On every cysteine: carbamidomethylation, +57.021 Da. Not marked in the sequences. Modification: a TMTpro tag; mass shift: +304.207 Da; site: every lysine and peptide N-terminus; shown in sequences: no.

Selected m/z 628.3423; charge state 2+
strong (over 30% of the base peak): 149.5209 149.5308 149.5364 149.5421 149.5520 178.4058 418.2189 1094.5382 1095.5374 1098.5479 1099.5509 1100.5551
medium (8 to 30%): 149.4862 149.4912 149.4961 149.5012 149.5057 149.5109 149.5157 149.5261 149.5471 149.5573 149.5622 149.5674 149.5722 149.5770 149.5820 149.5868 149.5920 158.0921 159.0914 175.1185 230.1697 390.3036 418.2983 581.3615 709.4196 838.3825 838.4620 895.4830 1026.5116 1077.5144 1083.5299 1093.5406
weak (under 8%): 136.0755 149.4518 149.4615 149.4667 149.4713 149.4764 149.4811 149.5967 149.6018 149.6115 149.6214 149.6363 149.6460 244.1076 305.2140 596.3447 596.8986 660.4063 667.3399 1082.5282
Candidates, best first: {"IYQEGWR": "90%"}
Modified residues: only the fixed ones
Calculated monoisotopic mass: 1254.6682 Da
Matched intensity: 15%
Cleavages seen: 6 of 6
Precursor neutral mass: 1254.670 Da
Fragment annotation: 175.1185 y1; 418.2189 y3; 838.3825 y6; 418.2983 b1; 581.3615 b2; 709.4196 b3; 838.4620 b4; 895.4830 b5; 158.0921 y1-NH3; 390.3036 a1; 136.0755 immonium Y; 159.0914 immonium W; 305.2140 tag ion

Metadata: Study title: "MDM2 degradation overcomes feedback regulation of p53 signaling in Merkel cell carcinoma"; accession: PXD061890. In terms of species, the sample is from Homo sapiens. Protease: trypsin. Acquisition details: instrument Orbitrap Fusion Lumos, fragmentation HCD.